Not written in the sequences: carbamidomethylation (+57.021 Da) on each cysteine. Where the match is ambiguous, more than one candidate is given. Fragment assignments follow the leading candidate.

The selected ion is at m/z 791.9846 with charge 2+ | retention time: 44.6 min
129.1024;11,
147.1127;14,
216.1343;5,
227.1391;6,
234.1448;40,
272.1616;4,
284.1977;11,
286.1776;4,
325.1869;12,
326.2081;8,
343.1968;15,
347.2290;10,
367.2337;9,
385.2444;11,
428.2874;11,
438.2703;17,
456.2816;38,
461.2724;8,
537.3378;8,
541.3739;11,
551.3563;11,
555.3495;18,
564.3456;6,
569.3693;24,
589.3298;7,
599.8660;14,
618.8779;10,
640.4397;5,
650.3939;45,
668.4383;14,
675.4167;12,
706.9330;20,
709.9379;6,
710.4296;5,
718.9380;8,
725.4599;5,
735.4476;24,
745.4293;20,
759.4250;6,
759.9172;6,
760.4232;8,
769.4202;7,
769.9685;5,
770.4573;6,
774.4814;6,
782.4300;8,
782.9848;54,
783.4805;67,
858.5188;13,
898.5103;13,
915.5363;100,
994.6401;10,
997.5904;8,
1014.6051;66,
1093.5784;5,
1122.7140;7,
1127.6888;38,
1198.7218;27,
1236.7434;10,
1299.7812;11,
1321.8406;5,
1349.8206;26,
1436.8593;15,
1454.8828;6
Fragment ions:
m/z 129.10: y1-H2O
m/z 147.11: y1
m/z 216.13: y2-H2O
m/z 234.14: y2
m/z 272.16: internal GLT
m/z 284.20: b3
m/z 286.18: internal LTA
m/z 343.20: internal GLTA
m/z 347.23: y3
m/z 367.23: b4-H2O
m/z 385.24: b4
m/z 428.29: a5
m/z 438.27: b5-H2O
m/z 456.28: b5
m/z 461.27: y4
m/z 541.37: a6
m/z 551.36: b6-H2O
m/z 555.35: y10-H2O^2+
m/z 564.35: y10^2+
m/z 569.37: b6
m/z 589.33: y5
m/z 599.87: y11^2+
m/z 618.88: b12^2+
m/z 640.44: a7
m/z 650.39: y12^2+
m/z 668.44: b7
m/z 675.42: b13^2+
m/z 706.93: y13^2+
m/z 718.94: b14^2+
m/z 725.46: b8
m/z 735.45: y14^2+
m/z 745.43: y6
m/z 782.98: precursor-H2O^2+
m/z 783.48: precursor-NH3^2+
m/z 858.52: y7
m/z 898.51: y8-NH3
m/z 915.54: y8
m/z 994.64: b10
m/z 997.59: y9-NH3
m/z 1014.61: y9
m/z 1127.69: y10
m/z 1198.72: y11
m/z 1236.74: b12
m/z 1299.78: y12
m/z 1321.84: a13
m/z 1349.82: b13
m/z 1436.86: b14
Possible peptides:
- LGLTALVGLRQNLSK, probability 99%
PTMs: none | Molecular formula: C70H127N21O20 | Theoretical neutral mass: 1581.9566 Da | Mass error: -1.2 ppm | Cleavages seen: 14 of 14 | Measured neutral mass: 1581.955 Da

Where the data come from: The sample: run type: standard. Fragmentation by HCD. Source: synthetic peptides.